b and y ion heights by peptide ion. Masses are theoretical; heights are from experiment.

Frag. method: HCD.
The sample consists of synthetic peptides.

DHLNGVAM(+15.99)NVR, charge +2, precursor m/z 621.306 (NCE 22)
175.119 | 0.10 (y1)
253.093 | 1.00 (b2)
366.177 | 0.65 (b3)
480.220 | 0.18 (b4)
535.266 | 0.05 (y4)
537.242 | 0.10 (b5)
563.793 | 0.32 (y10²⁺)
606.303 | 0.40 (y5)
636.310 | 0.28 (b6)
705.371 | 0.06 (y6)
707.347 | 0.05 (b7)
762.393 | 0.30 (y7)
876.436 | 0.82 (y8)
989.520 | 0.67 (y9)
1067.494 | 0.05 (b10)

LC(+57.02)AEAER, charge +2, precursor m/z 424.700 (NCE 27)
175.119 | 0.06 (y1)
274.122 | 0.22 (b2)
304.162 | 0.02 (y2)
345.159 | 0.02 (b3)
368.158 | 0.20 (y6²⁺)
375.199 | 0.10 (y3)
504.241 | 0.19 (y4)
575.278 | 1.00 (y5)
735.309 | 0.47 (y6)

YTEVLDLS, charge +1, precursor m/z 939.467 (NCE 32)
106.050 | 0.01 (y1)
219.134 | 0.10 (y2)
265.118 | 0.41 (b2)
334.161 | 0.02 (y3)
394.161 | 1.00 (b3)
493.229 | 0.42 (b4)
546.313 | 0.01 (y5)
606.313 | 0.06 (b5)
721.340 | 0.09 (b6)
834.424 | 0.01 (b7)

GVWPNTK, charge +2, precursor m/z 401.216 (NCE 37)
147.113 | 0.33 (y1)
157.097 | 0.12 (b2)
248.160 | 0.38 (y2)
362.203 | 0.28 (y3)
459.256 | 1.00 (y4)
645.336 | 0.14 (y5)

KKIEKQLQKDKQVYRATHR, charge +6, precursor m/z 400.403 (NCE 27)
129.102 | 1.00 (b2²⁺)
156.593 | 0.03 (y2²⁺)
175.119 | 0.48 (y1)
312.178 | 0.08 (y2)
320.686 | 0.06 (y5²⁺)
344.190 | 0.03 (y8³⁺)
378.242 | 0.05 (b6²⁺)
386.888 | 0.18 (y9³⁺)
402.217 | 0.76 (y6²⁺)
413.919 | 0.05 (b10³⁺)
425.230 | 0.20 (y10³⁺)
451.751 | 0.80 (y7²⁺)
467.928 | 0.36 (y11³⁺)
484.263 | 0.07 (y4)
515.781 | 0.30 (y8²⁺)
548.309 | 0.12 (y13³⁺)
579.828 | 0.07 (y9²⁺)
620.375 | 0.09 (b10²⁺)
637.342 | 0.09 (y10²⁺)
701.389 | 0.04 (y11²⁺)

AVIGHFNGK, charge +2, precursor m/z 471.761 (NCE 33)
147.113 | 1.00 (y1)
171.113 | 0.39 (b2)
204.134 | 0.14 (y2)
301.656 | 0.15 (y5²⁺)
318.177 | 0.15 (y3)
330.167 | 0.17 (y6²⁺)
341.218 | 0.08 (b4)
386.709 | 0.22 (y7²⁺)
465.246 | 0.35 (y4)
602.305 | 0.16 (y5)
659.326 | 0.60 (y6)
772.410 | 0.47 (y7)

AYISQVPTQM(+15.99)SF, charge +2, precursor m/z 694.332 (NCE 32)
166.086 | 0.30 (y1)
235.108 | 0.58 (b2)
253.118 | 0.27 (y2)
348.192 | 0.21 (b3)
400.154 | 0.15 (y3)
435.224 | 0.09 (b4)
528.212 | 0.09 (y4)
563.282 | 0.09 (b5)
629.260 | 0.04 (y5)
726.313 | 1.00 (y6)
825.381 | 0.12 (y7)

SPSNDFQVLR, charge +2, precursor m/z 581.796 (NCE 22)
175.119 | 0.29 (y1)
185.092 | 0.34 (b2)
272.124 | 0.12 (b3)
288.203 | 0.20 (y2)
386.167 | 0.09 (b4)
387.271 | 0.18 (y3)
489.754 | 0.27 (y8²⁺)
501.194 | 0.19 (b5)
515.330 | 0.20 (y4)
538.280 | 1.00 (y9²⁺)
648.262 | 0.04 (b6)
662.398 | 0.31 (y5)
776.321 | 0.04 (b7)
777.425 | 0.61 (y6)
875.389 | 0.07 (b8)
891.468 | 0.22 (y7)
978.500 | 0.55 (y8)
988.473 | 0.07 (b9)
1075.553 | 0.02 (y9)